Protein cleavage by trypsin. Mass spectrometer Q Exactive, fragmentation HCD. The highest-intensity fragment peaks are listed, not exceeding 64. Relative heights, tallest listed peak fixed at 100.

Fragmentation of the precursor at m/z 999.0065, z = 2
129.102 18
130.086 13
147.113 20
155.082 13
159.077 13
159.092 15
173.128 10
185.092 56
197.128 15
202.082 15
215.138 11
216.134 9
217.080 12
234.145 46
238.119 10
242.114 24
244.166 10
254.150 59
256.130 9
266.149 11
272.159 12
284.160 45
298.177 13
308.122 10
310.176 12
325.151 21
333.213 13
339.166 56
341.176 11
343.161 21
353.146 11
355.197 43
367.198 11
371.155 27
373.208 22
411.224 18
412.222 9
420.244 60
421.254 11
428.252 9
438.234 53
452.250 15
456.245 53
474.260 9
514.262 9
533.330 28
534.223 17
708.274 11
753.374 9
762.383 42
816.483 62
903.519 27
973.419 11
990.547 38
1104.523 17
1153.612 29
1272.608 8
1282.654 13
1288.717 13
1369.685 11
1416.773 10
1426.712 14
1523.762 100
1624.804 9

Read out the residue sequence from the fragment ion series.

The 2+ precursor ion, m/z 999.0065, has neutral mass 1995.998 Da.

Series: y; read from: C-terminus; start: water plus a proton (19.018):
y1 147.113: +128.095 = K
y2 234.145: +87.032 = S
y3 333.213: +99.068 = V
y4 420.244: +87.031 = S
y5 533.330: +113.086 = L/I
y(n) 816.483: +283.153 = a gap, not read here
y(n) 903.519: +87.036 = S
y(n) 990.547: +87.028 = S
y(n) 1153.612: +163.065 = Y
y(n) 1282.654: +129.042 = E
y(n) 1369.685: +87.031 = S
y(n) 1426.712: +57.027 = G
y(n) 1523.762: +97.050 = P
y(n) 1624.804: +101.042 = T
MH+ exceeds the last y ion by 372.20, corresponding to a gap, not read here

Take a proton (1.007) as the start and read the b series from the N-terminus:
b2 159.077: +158.070 = a mass that would fit A + S, or G + T
b3 272.159: +113.082 = L/I
b4 373.208: +101.049 = T
b5 474.260: +101.052 = T

That gives [gap 158.070]LTTPGSEYSS[gap 283.153]LSVSK; these steps do not settle the rest. Any L could be I.

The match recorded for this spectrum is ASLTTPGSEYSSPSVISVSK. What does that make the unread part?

AS weighs 158.069, for the gap of 158.070.
PSV weighs 283.153, for the gap of 283.153.
Whole peptide: calculated 1996.000 Da, measured 1995.998.

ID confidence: 0.99
Marked peaks:
m/z 129.10: y1-H2O
m/z 130.09: y1-NH3
m/z 147.11: y1
m/z 155.08: int PG
m/z 159.08: b2
m/z 185.09: int SP
m/z 197.13: int LT-H2O
m/z 215.14: int LT
m/z 216.13: y2-H2O
m/z 217.08: int SE
m/z 234.15: y2
m/z 238.12: int TPG-H2O
m/z 242.11: int PGS
m/z 244.17: a3
m/z 254.15: b3-H2O
m/z 256.13: int TPG
m/z 266.15: int PSV-H2O
m/z 272.16: b3
m/z 284.16: int PSV
m/z 333.21: y3
m/z 343.16: int TPGS
m/z 355.20: b4-H2O
m/z 371.16: int PGSE
m/z 373.21: b4
m/z 420.24: y4
m/z 456.25: b5-H2O
m/z 474.26: b5
m/z 533.33: y5
m/z 534.22: int PGSEY
m/z 753.37: y15-H2O(2+)
m/z 762.38: y15(2+)
m/z 816.48: y8
m/z 903.52: y9
m/z 990.55: y10
m/z 1153.61: y11
m/z 1282.65: y12
m/z 1369.69: y13
m/z 1426.71: y14
m/z 1523.76: y15
m/z 1624.80: y16